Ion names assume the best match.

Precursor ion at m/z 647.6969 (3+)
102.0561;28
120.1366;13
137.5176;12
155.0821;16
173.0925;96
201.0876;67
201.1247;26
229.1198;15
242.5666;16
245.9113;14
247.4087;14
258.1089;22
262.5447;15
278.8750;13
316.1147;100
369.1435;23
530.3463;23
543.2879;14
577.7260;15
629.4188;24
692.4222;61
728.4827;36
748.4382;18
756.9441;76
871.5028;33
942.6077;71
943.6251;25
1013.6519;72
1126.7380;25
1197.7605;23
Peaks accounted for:
530.3463 y4
629.4188 y5
728.4827 y6
942.6077 y8
1013.6519 y9
1126.7380 y10
1197.7605 y11
692.4222 y13^2
756.9441 y14^2
201.0876 b2
316.1147 b3
748.4382 y14-17^2
173.0925 a2
201.1247 int(DI-28)
229.1198 int(DI)
258.1089 int(GEA)
102.0561 imm(E)
Suggested sequence: AEDIEGEALATLVVNKLR (confidence 0.99)
Modifications: none; Chemical formula: C84H145N23O29; Cleavages seen: 11 of 17; Protein match: Chaperonin GroEL (groL, A0A4V0YRB5); Location: 251-268; Neutral mass: 1940.069 Da; Peptide ends: one end was not made by the enzyme; Residues the ladder does not order: A1-E2, G6-E7, T11-L12, N15-R18

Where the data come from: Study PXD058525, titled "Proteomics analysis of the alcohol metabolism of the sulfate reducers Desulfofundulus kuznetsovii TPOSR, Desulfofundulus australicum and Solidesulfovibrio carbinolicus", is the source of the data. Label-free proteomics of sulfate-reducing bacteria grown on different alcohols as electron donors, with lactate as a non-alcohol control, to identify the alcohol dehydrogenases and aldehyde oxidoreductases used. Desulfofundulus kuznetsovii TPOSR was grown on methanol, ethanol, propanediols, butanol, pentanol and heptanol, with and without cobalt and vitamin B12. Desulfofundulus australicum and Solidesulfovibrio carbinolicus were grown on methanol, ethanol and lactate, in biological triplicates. Recorded for this sample: material: cells; genotype: wild type; treatment: electron donor: ethanol; dose: 20 mM; medium: sulfate basal medium with cobalt and vitamin B12; time: mid-exponential phase. The digest was prepared with trypsin. Instrument used: Orbitrap Exploris 480. Fragmentation used: HCD.